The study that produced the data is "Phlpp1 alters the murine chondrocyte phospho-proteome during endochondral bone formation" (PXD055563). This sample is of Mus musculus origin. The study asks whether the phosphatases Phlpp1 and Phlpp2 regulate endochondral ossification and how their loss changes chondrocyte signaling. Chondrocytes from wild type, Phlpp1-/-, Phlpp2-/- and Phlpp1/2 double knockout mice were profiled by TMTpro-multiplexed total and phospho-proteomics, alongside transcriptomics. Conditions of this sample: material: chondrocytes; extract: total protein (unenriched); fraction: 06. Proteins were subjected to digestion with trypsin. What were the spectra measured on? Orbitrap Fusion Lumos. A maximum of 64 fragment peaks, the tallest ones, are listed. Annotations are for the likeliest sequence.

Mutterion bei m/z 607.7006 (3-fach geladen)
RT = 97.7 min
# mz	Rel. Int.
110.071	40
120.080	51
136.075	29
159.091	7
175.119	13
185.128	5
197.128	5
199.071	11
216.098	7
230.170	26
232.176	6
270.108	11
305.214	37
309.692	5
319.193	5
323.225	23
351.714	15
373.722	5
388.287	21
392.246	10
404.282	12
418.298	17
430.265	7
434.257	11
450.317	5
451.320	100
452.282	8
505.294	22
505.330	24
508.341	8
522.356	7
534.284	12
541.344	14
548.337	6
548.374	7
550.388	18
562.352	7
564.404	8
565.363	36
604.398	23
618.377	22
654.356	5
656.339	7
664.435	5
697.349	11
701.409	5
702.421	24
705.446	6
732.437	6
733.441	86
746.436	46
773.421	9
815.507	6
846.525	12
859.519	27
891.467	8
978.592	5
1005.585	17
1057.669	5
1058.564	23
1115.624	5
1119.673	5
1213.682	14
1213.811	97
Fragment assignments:
mz,ion
451.320,y1
565.363,y2
702.421,y3
351.714,y3++
815.507,y4
434.257,b1
505.294,b2
618.377,b3
746.436,b4
859.519,b5
1119.673,b7
548.337,y2-NH3
110.071,immonium H
120.080,immonium F
305.214,tag ion
Interpretation: (tmtpro)-EALQLFIHNK(tmtpro)
Match confidence: 99%
Competing matches: none
PTMs: a TMTpro tag on the N-terminus and a TMTpro tag on K10 | Elemental formula: C72[13C]14H139N17[15N]4O21 | Calculated mass: 1820.0805 Da | Precursor mass error: -0.3 ppm | Bonds covered: 9 of 9 | Protein match: Procollagen-lysine,2-oxoglutarate 5-dioxygenase 2 (Plod2, Q9R0B9) | Residues: 326-335 | Order taken from the database: none